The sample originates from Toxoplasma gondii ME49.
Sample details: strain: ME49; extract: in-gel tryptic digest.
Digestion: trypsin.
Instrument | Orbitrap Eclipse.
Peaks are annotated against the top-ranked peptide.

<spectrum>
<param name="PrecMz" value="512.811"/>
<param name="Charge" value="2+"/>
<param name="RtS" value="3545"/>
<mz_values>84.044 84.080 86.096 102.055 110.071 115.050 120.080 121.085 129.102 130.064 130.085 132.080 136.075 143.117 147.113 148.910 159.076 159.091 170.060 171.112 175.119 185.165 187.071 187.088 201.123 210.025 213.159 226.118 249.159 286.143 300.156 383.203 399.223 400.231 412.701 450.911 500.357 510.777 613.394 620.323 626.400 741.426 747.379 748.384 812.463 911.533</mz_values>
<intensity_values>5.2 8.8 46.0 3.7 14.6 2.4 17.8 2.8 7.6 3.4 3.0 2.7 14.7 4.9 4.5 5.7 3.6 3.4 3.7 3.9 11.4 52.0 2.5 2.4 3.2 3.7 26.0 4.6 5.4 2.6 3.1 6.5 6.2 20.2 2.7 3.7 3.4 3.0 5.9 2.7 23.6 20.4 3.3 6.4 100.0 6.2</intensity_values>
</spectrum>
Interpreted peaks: 175.119 y1; 400.231 y3; 626.400 y5; 741.426 y6; 812.463 y7; 911.533 y8; 213.159 b2; 399.223 b4; 383.203 y3-NH3; 185.165 a2; 143.117 VA-CO internal; 159.076 AD-CO internal; 171.112 VA internal; 187.071 AD internal; 226.118 PQ internal; 300.156 ADI internal; 84.044 Q-NH3 immonium; 86.096 L/I immonium
Possible sequences: {"LVADILPQR": "very strong, 99%"}
Modified residues: none
Chemical formula: C46H81N13O13
Share of listed intensity explained: 70%
Backbone bonds with an ion: 6 of 8
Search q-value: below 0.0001
Source protein: PLU-1 family protein (TGME49_253750, S8F7G4)
Position in protein: 6745-6753
Precursor neutral mass: 1023.607 Da